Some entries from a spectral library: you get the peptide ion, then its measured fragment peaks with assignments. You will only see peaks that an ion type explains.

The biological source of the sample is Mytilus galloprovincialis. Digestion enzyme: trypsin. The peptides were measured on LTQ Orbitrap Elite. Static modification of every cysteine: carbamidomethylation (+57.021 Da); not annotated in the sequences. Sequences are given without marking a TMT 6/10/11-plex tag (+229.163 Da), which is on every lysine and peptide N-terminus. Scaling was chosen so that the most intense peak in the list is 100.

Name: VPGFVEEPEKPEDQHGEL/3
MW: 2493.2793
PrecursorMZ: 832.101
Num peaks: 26
102.06 6 immonium E
110.07 43 immonium H
120.08 9 immonium F
230.17 100 whole tag
301.24 37 a1
302.15 17 internal-PGF
306.12 6 internal-HGE-H2O
324.13 3 internal-HGE
329.24 43 b1
401.22 3 internal-PGFV
455.22 12 y4
483.31 11 b3
530.26 4 internal-PGFVE
584.36 11 internal-PEK
602.39 8 a4
607.25 4 internal-PEDQH
630.38 33 b4
659.30 3 internal-PGFVEE
664.27 3 internal-PEDQHG
699.39 4 internal-KPED
729.45 18 b5
858.49 13 b6
924.41 9 y8
925.48 21 internal-PEKPED
987.54 14 b7
1281.66 3 y9
Estimated confidence: 0.99

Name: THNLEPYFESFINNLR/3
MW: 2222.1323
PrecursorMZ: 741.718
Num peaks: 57
110.07 15 immonium H
120.08 36 immonium F
136.08 22 immonium Y
175.12 15 y1
200.14 8 internal-NL-CO
217.08 2 internal-ES
227.10 3 internal-EP
228.13 7 internal-NL
229.09 6 internal-NN
230.17 16 whole tag
233.13 47 internal-PY-CO
249.12 4 internal-FE-CO
252.11 5 internal-HN
261.12 16 internal-PY
271.18 2 y2-NH3
277.12 6 internal-FE
283.14 6 internal-YF-CO
288.20 5 y2
303.22 6 a1
311.14 3 internal-YF
331.22 17 b1
342.18 6 internal-INN
346.14 7 internal-FES-H2O
364.15 9 internal-FES
385.22 4 y3-NH3
402.25 4 y3
408.19 3 internal-PYF
412.73 3 b5++
440.28 10 a2
450.27 4 b2-H2O
461.25 3 b6++
468.28 77 b2
499.26 8 y4-NH3
516.29 18 y4
537.24 4 internal-EPYF
554.32 16 a3
564.31 4 b3-H2O
582.32 89 b3
624.27 4 internal-PYFES
629.37 30 y5
667.41 22 a4
695.41 31 b4
759.41 3 y6-NH3
771.34 3 internal-PYFESF
776.44 22 y6
796.45 19 a5
807.42 4 b5-NH3
824.45 67 b5
845.46 3 y7-H2O
846.45 3 y7-NH3
863.47 70 y7
974.50 5 y8-H2O
992.52 63 y8
1139.59 77 y9
1302.65 41 y10
1399.70 100 y11
1528.73 6 y12
Estimated confidence: 0.99

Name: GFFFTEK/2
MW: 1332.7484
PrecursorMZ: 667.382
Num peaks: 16
120.08 21 immonium F
230.17 100 whole tag
259.20 10 a1
287.19 20 b1
376.27 26 y1
406.27 17 a2
434.26 25 b2
505.32 8 y2
553.33 7 a3
581.33 30 b3
606.37 17 y3
700.40 8 a4
728.39 15 b4
753.43 12 y4
900.50 8 y5
958.48 12 b6
Estimated confidence: 0.99

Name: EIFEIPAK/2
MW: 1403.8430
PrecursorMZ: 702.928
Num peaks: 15
120.08 23 immonium F
230.17 87 whole tag
331.22 16 a1
359.21 37 b1
376.28 27 y1
444.30 11 a2
447.31 7 y2
472.30 13 b2
544.36 94 y3
619.37 21 b3
657.45 20 y4
720.41 15 a4
748.41 100 b4
861.49 15 b5
933.56 19 y6
Estimated confidence: 0.99

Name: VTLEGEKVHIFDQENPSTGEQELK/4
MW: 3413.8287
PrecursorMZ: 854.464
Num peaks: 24
101.07 5 immonium Q
110.07 21 immonium H
157.10 15 internal-PS-CO
167.08 13 internal-PS-H2O
185.09 10 internal-PS
230.17 59 whole tag
301.24 10 a1
329.24 14 b1
376.28 83 y1
430.29 15 b2
472.20 10 internal-PSTGE
489.36 96 y2
544.33 11 internal-GEK
600.39 9 y3-H2O
618.40 61 y3
672.41 15 b4
726.43 13 b9++
729.43 20 b5
746.46 66 y4
875.50 29 y5
932.52 100 y6
1033.57 54 y7
1120.60 42 y8
1217.66 74 y9
Estimated confidence: 0.99